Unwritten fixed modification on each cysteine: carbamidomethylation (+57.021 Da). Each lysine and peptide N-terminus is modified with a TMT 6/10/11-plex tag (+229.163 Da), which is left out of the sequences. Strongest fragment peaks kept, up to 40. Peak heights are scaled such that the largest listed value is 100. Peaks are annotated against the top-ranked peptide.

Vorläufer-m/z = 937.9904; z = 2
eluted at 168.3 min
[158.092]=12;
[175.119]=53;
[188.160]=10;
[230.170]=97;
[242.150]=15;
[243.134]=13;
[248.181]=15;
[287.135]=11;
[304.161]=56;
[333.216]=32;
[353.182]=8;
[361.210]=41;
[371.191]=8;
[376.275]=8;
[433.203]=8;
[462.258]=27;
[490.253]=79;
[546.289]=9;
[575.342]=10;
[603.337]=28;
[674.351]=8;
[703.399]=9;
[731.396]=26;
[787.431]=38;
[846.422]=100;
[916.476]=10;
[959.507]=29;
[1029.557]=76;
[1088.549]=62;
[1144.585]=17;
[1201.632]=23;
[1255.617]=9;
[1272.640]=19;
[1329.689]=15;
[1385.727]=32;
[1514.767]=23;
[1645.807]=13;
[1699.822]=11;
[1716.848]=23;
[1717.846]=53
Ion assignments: b5 846.422 | tag ion 230.170 | b2 490.253 | y8 1029.557 | b7 1088.549 | y2 304.161 | y1 175.119 | b1 361.210 | y6 787.431 | a1 333.216 | y11 1385.727 | b6 959.507 | b3 603.337 | a2 462.258 | b4 731.396 | y12 1514.767 | b8 1201.632 | y10 1272.640 | y9 1144.585 | int LQ 242.150 | b9 1329.689 | int EL 243.134 | y1-NH3 158.092 | y2-NH3 287.135 | a3 575.342 | y7 916.476 | y4 546.289 | y10-NH3 1255.617 | a4 703.399 | int ELQ 371.191 | int ELQ-H2O 353.182 | y3 433.203 | y5 674.351
Candidates:
* MELQDLELQLEER: firm
Modifications: only the fixed ones; Elemental formula: C77[13C]4H136N19[15N]O28S; Calculated mass: 1873.9658 Da; Error: +0.2 ppm; Explained intensity: 88%; Bond coverage: 12 of 12; Species: Homo sapiens; Measured neutral mass: 1873.966 Da; Order taken from the database: none

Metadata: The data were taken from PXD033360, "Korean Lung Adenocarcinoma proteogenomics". Sample: Homo sapiens. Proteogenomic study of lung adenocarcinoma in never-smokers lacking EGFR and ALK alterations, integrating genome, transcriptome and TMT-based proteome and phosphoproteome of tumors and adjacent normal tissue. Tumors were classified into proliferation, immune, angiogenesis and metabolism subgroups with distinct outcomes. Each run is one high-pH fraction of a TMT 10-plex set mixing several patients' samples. Recorded for this sample: material: lung tissue; clinical group: never-smoker lung adenocarcinoma without EGFR or ALK alteration; extract: tryptic peptides, high-pH reversed-phase fraction, global proteome; fraction: 21. Protease for the digest: trypsin. The measurements used Q Exactive as the mass spectrometer and HCD for fragmentation.